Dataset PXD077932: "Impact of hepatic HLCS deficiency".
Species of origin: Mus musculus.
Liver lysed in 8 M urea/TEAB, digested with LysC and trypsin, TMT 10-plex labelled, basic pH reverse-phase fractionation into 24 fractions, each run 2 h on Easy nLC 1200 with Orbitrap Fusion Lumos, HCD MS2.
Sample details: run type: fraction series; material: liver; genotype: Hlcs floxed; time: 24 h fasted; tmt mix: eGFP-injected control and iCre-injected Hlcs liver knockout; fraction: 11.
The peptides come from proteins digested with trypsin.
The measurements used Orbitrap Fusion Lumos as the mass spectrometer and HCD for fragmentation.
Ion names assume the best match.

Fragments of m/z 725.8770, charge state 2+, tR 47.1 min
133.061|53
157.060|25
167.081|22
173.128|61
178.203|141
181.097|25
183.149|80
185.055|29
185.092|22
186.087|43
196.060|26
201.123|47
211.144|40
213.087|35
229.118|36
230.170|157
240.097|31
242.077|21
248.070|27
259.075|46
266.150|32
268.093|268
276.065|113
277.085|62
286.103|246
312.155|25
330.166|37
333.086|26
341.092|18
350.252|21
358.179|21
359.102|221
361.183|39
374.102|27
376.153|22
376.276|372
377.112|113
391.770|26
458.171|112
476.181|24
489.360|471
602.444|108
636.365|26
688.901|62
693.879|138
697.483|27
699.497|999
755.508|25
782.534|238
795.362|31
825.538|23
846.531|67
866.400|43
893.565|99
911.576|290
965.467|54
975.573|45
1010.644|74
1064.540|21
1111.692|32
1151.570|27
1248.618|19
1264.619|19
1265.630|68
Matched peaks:
y1 +K(+229.16)	376.276
y2 +L	489.360
y3 +I	602.444
y4 +P	699.497
y5 +M(+15.99)	846.531
y6 +E	975.573
b2 +DC(+57.02)	276.065
b3 +T	377.112
b4 +V	476.181
y5-64	782.534
y6-64	911.576
y7-64	1010.644
y8-64	1111.692
b3-18	359.102
b4-18	458.171
a2	248.070
precursor-64^2	693.879
int. TV-28	173.128
int. PI-28	183.149
int. TV	201.123
int. PI	211.144
int. VE	229.118
int. EM(+15.99)-18	259.075
int. EM(+15.99)	277.085
int. TVE-18	312.155
int. TVE	330.166
int. M(+15.99)PI	358.179
int. VEM(+15.99)	376.153
whole tag	230.170
Top candidate: DC(+57.02)TVEM(+15.99)PILK(+229.16)
Match confidence: 99%
Elemental formula: C59[13C]4H108N13[15N]O20S2; Calculated monoisotopic mass: 1449.7410 Da; Intensity explained: 70%; Precursor neutral mass: 1449.739 Da